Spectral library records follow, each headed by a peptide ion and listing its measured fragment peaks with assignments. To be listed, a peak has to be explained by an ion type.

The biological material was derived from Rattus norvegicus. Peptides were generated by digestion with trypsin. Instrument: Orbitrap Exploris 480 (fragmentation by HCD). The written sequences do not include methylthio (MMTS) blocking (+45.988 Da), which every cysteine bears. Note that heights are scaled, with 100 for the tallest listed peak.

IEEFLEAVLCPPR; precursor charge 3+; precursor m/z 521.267
120.081(76) "immonium F";
143.118(8) "internal-AV-CO";
171.113(7) "internal-AV";
175.119(19) "y_1";
185.115(10) "y_3++";
185.165(16) "internal-VL-CO";
213.160(11) "internal-VL";
215.139(11) "a_2";
243.135(15) "b_2";
272.173(13) "y_2";
314.173(6) "internal-LEA";
352.202(6) "y_3-NH3";
369.225(53) "y_3";
372.182(8) "b_3";
390.203(6) "internal-EFL";
406.165(6) "internal-EEF";
518.222(100) "y_4";
631.303(67) "y_5";
761.373(13) "b_6";
801.412(9) "y_7";
832.413(17) "b_7";
931.480(9) "b_8"
Confidence in the match: 0.99